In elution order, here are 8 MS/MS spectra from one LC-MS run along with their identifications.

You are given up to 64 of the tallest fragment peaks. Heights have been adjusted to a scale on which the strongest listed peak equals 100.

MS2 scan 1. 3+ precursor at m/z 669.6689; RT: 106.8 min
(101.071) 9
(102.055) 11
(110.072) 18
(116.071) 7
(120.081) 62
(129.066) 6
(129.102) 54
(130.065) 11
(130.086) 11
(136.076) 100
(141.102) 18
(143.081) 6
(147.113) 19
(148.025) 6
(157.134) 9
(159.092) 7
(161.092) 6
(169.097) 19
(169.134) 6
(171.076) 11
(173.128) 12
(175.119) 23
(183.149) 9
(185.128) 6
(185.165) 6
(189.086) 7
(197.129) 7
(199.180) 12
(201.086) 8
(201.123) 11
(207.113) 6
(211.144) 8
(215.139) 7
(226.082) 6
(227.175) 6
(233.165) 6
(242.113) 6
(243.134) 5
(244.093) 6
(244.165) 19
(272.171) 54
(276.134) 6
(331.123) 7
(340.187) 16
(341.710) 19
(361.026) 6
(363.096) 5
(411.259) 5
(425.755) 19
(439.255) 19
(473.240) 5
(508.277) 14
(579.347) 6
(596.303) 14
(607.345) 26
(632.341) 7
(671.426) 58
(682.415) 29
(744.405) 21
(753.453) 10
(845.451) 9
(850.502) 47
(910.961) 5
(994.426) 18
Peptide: SN(+0.98)C(+57.02)KPSTFAYPAPLEVPK (probable, 90%)
Mass error: +1.5 ppm
Matched intensity: 50%
Source protein: 26S proteasome non-ATPase regulatory subunit 1 (PSMD1, Q99460)
Fragment assignments: 102.055 E immonium | 120.081 F immonium | 129.102 y_1-18 | 130.086 y_1-17 | 136.076 Y immonium | 147.113 y_1 | 244.165 y_2 | 340.187 int(PLE) | 341.710 y_6(2+) | 363.096 b_3 | 425.755 y_8(2+) | 439.255 int(PLEV) | 508.277 int(PAPLE) | 607.345 int(PAPLEV) | 682.415 y_6 | 753.453 y_7 | 850.502 y_8 | 994.426 b_9

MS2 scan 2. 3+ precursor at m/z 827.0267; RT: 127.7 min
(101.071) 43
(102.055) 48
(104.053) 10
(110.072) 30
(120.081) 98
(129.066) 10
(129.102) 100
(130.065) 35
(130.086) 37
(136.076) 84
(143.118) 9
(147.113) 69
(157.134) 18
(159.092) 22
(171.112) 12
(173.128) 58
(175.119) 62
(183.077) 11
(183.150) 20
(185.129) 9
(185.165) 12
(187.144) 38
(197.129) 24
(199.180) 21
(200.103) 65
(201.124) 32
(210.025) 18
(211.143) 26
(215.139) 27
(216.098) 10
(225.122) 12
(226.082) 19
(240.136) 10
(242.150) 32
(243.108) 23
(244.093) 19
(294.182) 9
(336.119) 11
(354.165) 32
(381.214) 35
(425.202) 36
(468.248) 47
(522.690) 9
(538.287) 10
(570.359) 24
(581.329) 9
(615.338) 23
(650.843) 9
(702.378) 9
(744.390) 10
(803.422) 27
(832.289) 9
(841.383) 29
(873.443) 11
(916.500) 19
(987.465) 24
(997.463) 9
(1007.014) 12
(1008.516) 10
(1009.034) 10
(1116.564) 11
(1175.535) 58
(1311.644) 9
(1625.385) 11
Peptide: NQDETEDTELQGMNEYLSSFK isolated at M+1 (probable, 90%)
Matched intensity: 44%
Source protein: Chromodomain-helicase-DNA-binding protein 4 (CHD4, Q14839)
Fragment assignments: 101.071 Q immonium | 102.055 E immonium | 104.053 M immonium | 120.081 F immonium | 129.102 y_1-18 | 130.086 y_1-17 | 136.076 Y immonium | 147.113 y_1 | 226.082 b_2-17 | 243.108 b_2 | 294.182 y_2 | 381.214 y_3 | 468.248 y_4 | 581.329 y_5 | 744.390 y_6 | 832.289 b_7 | 873.443 y_7 | 987.465 y_8 | 1175.535 y_10

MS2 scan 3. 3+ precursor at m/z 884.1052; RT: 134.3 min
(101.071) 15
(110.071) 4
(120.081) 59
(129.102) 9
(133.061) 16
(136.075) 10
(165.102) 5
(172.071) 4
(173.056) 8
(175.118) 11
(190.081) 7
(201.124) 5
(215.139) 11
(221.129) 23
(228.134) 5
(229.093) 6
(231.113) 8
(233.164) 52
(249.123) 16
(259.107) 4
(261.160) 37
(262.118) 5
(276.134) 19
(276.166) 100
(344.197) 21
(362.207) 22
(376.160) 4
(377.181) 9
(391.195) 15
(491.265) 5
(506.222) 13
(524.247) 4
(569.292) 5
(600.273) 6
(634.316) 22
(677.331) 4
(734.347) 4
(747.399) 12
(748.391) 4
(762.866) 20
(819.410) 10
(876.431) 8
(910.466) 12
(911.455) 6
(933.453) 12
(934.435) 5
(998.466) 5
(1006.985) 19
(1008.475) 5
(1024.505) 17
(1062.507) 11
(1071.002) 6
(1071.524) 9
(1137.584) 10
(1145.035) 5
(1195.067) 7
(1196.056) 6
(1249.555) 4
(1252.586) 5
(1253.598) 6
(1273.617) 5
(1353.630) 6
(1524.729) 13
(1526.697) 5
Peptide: LFTFQFNNLGNTDINYIKDDTR isolated at M+1 (probable, 90%)
Matched intensity: 82%
Source protein: Ubiquitin carboxyl-terminal hydrolase 15 (USP15, Q9Y4E8)
Fragment assignments: 101.071 Q immonium | 120.081 F immonium | 136.075 Y immonium | 172.071 int(GN) | 175.118 y_1 | 221.129 int(FT-28) | 228.134 int(NL) | 229.093 int(NN) | 231.113 int(FT-18) | 233.164 a_2 | 249.123 int(FT) | 261.160 b_2 | 262.118 int(FN) | 276.134 int(FQ) | 276.166 y_2 | 344.197 b_3-18 | 362.207 b_3 | 376.160 int(FNN) | 377.181 int(TFQ) | 391.195 y_3 | 491.265 b_4-18 | 506.222 y_4 | 524.247 int(FTFQ) | 569.292 y_9(2+) | 634.316 y_5 | 677.331 y_11(2+) | 734.347 y_12(2+) | 747.399 y_6 | 762.866 y_13(2+) | 819.410 y_14(2+) | 876.431 y_15(2+) | 910.466 y_7 | 933.453 y_16(2+) | 998.466 y_17-17(2+) | 1006.985 y_17(2+) | 1024.505 y_8 | 1062.507 y_18-17(2+) | 1071.002 y_18(2+) | 1137.584 y_9 | 1195.067 y_20(2+) | 1524.729 y_13

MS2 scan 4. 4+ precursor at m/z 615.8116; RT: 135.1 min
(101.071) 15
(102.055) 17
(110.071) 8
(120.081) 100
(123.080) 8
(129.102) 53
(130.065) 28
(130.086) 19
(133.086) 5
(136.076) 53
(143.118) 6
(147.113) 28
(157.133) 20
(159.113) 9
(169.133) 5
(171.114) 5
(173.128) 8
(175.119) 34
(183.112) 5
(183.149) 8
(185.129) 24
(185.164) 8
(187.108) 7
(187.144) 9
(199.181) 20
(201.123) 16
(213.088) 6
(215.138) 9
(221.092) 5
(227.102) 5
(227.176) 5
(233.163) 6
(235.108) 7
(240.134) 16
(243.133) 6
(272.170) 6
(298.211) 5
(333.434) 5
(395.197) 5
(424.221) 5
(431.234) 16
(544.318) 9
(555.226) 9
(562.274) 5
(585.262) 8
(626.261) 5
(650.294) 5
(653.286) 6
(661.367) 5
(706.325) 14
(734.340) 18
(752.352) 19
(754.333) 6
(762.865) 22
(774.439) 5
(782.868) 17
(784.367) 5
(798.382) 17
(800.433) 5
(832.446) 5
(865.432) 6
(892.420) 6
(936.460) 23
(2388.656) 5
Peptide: EGHVETVLALLEKEASQAC(+57.02)M(+15.99)TK (secure, 99%)
Mass error: +5.6 ppm
Matched intensity: 36%
Source protein: Ankyrin-1 (ANK1, P16157)
Fragment assignments: 101.071 Q immonium | 102.055 a_1 | 110.071 H immonium | 129.102 y_1-18 | 130.086 y_1-17 | 147.113 y_1 | 298.211 int(LAL) | 395.197 y_3 | 424.221 b_8-18(2+) | 555.226 y_4 | 585.262 y_10(2+) | 626.261 y_5 | 653.286 b_6 | 706.325 y_12(2+) | 734.340 b_7-18 | 752.352 b_7 | 754.333 y_6 | 762.865 y_13(2+) | 798.382 y_14(2+) | 865.432 b_8 | 936.460 b_9

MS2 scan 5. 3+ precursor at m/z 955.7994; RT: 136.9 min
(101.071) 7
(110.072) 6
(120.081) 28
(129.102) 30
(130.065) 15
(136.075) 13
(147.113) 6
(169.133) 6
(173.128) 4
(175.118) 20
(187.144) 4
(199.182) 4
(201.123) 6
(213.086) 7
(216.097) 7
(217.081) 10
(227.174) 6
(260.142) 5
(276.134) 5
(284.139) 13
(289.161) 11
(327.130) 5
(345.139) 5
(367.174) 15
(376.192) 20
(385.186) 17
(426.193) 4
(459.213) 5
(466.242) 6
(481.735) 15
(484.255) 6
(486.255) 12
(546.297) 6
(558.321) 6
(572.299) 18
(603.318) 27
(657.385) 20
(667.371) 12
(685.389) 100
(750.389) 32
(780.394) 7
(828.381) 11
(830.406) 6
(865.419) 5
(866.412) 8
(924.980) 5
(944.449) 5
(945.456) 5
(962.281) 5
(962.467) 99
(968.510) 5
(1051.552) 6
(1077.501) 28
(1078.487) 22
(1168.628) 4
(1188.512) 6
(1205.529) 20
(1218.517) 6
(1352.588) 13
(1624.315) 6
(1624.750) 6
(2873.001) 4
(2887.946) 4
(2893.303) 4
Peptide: KASGDLIPWTVSEQFQDPDFGGLSGGR isolated at M+1 (probable, 85%)
Matched intensity: 71%
Source protein: RNA cytidine acetyltransferase (NAT10, Q9H0A0)
Fragment assignments: 101.071 Q immonium | 120.081 F immonium | 173.128 int(TV-28) | 175.118 y_1 | 201.123 int(TV) | 213.086 int(DP) | 216.097 int(ASG) | 217.081 int(SE) | 227.174 int(LI) | 276.134 int(QF) | 284.139 int(PW) | 289.161 y_3 | 327.130 int(SEQ-18) | 345.139 int(SEQ) | 367.174 int(PWT-18) | 376.192 y_4 | 385.186 int(PWT) | 459.213 b_5 | 481.735 y_10(2+) | 484.255 int(PWTV) | 546.297 y_6 | 572.299 b_6 | 603.318 y_7 | 657.385 a_7 | 667.371 b_7-18 | 685.389 b_7 | 750.389 y_8 | 830.406 b_15(2+) | 865.419 y_9 | 944.449 y_10-18 | 945.456 y_10-17 | 962.467 y_10 | 968.510 b_9 | 1051.552 b_10-18 | 1077.501 y_11 | 1168.628 b_11 | 1188.512 y_12-17

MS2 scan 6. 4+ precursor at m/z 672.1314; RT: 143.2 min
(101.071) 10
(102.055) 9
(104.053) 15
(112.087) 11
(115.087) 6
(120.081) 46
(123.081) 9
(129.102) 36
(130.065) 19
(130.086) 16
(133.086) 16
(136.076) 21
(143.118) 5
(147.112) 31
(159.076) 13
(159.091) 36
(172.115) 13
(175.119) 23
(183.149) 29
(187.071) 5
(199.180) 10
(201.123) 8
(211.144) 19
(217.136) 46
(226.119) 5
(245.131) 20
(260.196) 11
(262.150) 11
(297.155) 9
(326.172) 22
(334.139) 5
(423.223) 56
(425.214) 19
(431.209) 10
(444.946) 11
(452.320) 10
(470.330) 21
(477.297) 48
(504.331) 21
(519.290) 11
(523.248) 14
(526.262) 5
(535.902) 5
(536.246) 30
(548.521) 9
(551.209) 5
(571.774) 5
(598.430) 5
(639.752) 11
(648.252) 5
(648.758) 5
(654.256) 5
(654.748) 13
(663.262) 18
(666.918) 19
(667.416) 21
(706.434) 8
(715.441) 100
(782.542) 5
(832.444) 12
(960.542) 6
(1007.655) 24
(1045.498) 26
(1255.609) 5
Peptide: MIWWANKDPLPPLDPQAIKPILK isolated at M+1 (probable, 90%)
Matched intensity: 65%
Source protein: Stalled ribosome sensor GCN1 (GCN1, Q92616)
Fragment assignments: 101.071 Q immonium | 104.053 M immonium | 129.102 y_1-18 | 130.086 y_1-17 | 147.112 y_1 | 159.091 W immonium | 183.149 int(PL-28) | 211.144 int(PL) | 217.136 a_2 | 226.119 int(PQ) | 245.131 b_2 | 260.196 y_2 | 297.155 int(PQA) | 326.172 int(DPL) | 423.223 int(DPLP) | 431.209 b_3 | 444.946 y_12(3+) | 452.320 y_4-18 | 470.330 y_4 | 477.297 y_13(3+) | 504.331 y_9(2+) | 523.248 b_8(2+) | 571.774 b_9(2+) | 598.430 y_5 | 666.918 y_12(2+) | 667.416 y_12(2+) iso1 | 706.434 y_13-18(2+) | 715.441 y_13(2+) | 782.542 y_7 | 1007.655 y_9 | 1045.498 b_8 | 1255.609 b_10

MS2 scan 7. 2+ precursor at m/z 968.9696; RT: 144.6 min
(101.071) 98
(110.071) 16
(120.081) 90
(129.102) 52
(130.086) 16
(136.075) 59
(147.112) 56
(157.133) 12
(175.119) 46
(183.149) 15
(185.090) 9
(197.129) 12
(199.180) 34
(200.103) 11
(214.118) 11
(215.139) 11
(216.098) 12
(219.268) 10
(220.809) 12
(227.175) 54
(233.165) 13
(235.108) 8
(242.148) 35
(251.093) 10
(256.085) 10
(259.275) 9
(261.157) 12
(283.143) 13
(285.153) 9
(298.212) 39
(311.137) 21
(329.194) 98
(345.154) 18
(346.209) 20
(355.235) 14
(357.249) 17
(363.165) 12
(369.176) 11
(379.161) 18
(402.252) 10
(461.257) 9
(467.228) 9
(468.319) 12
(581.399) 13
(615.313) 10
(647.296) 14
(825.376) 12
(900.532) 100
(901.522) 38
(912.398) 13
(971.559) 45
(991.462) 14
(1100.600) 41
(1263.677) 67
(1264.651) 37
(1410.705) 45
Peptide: FSQYFYEAPIFTIPGR isolated at M+1 (probable, 90%)
Matched intensity: 46%
Source protein: ATP-dependent RNA helicase DHX8 (DHX8, Q14562)
Fragment assignments: 101.071 Q immonium | 120.081 F immonium | 136.075 Y immonium | 175.119 y_1 | 235.108 b_2 | 329.194 y_3 | 345.154 b_3-18 | 363.165 b_3 | 379.161 int(SQY) | 900.532 y_8 | 971.559 y_9 | 1100.600 y_10 | 1263.677 y_11

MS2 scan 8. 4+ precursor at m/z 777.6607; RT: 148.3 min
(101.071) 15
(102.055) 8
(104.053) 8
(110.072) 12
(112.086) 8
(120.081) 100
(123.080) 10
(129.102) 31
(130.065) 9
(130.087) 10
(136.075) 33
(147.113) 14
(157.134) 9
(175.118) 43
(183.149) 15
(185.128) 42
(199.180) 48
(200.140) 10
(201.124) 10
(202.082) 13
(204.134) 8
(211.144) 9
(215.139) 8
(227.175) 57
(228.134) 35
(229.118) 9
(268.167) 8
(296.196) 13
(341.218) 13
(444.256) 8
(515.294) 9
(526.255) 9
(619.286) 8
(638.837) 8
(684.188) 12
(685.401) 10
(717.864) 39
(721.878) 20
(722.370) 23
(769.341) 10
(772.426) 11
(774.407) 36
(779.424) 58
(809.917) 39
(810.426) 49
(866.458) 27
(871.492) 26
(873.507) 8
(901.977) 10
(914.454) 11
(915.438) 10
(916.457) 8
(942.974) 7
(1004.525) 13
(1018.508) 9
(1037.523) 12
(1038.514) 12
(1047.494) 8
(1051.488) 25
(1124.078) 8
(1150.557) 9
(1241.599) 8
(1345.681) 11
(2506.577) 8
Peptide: LLVENSQQTSGFALALGNIVHGLSVC(+57.02)GHGK isolated at M+1 (probable, 90%)
Matched intensity: 45%
Source protein: Focadhesin (FOCAD, Q5VW36)
Fragment assignments: 101.071 Q immonium | 102.055 E immonium | 110.072 H immonium | 120.081 F immonium | 129.102 y_1-18 | 130.087 y_1-17 | 147.113 y_1 | 199.180 a_2 | 204.134 y_2 | 227.175 b_2 | 526.255 y_10(2+) | 717.864 y_14(2+) | 774.407 y_15(2+) | 809.917 y_16(2+) | 810.426 y_16(2+) iso1 | 866.458 y_17(2+) | 901.977 y_18(2+) | 914.454 y_9 | 1150.557 y_11
Probable co-eluting peptide: NLIQTLVSGIAPATR/2 at m/z 777.46, with 175.118 y_1 | 228.134 b_2 | 341.218 b_3 | 444.256 y_4 | 515.294 y_5 | 685.401 y_7 | 772.426 y_8 | 871.492 y_9

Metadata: The sample was obtained from Homo sapiens. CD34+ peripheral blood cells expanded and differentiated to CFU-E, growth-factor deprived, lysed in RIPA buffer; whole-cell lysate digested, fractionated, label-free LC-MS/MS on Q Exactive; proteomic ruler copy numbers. Sample conditions: strain: primary erythroid progenitor (CFU-E) cells; material: whole cell lysate; clinical group: healthy donor; treatment: unstimulated, growth factor deprived; method: label-free LC-MS/MS, Q Exactive. The sample was digested using trypsin. The fragmentation method was HCD.